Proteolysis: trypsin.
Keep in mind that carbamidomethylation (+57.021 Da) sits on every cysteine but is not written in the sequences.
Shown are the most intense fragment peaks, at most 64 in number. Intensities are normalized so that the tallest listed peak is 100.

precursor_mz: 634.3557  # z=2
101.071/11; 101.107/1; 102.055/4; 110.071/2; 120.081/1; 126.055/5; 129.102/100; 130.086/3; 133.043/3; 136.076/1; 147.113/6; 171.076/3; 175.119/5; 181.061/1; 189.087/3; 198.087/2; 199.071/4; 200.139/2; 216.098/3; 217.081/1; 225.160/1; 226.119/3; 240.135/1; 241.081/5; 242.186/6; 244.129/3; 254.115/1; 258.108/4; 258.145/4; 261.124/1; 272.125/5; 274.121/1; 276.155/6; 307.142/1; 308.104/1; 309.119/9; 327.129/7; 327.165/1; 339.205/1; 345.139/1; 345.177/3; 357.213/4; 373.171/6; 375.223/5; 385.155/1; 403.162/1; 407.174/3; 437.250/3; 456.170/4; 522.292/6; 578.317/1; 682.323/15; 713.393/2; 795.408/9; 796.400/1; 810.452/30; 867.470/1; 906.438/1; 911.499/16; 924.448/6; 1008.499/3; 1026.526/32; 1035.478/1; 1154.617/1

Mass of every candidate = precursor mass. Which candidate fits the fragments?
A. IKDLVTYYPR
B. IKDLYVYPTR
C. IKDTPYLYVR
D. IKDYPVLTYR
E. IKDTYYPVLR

Answer C: IKDTPYLYVR. Matching b and y ions: 6 for A, 6 for B, 9 for C, 6 for D and 7 for E.

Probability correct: 99%
Fragment ions:
| m/z | ion |
|---|---|
| 1026.53 | y8 |
| 810.45 | y6 |
| 911.50 | y7 |
| 242.19 | b2 |
| 175.12 | y1 |
| 357.21 | b3 |
| 345.18 | int. KDT |
| 437.25 | y3 |
| 713.39 | y5 |
| 225.16 | b2-NH3 |
| 327.17 | int. KDT-H2O |
| 101.11 | K immonium |
| 136.08 | Y immonium |
| 1154.62 | y9 |
| 339.21 | b3-H2O |
Further peaks fit a co-eluting peptide: ESQEICFVEK [z=2] - y1 147.11, b2 217.08, y2 276.16, b3 345.14, y3 375.22, y4 522.29, y5 682.32, y6 795.41, y7 924.45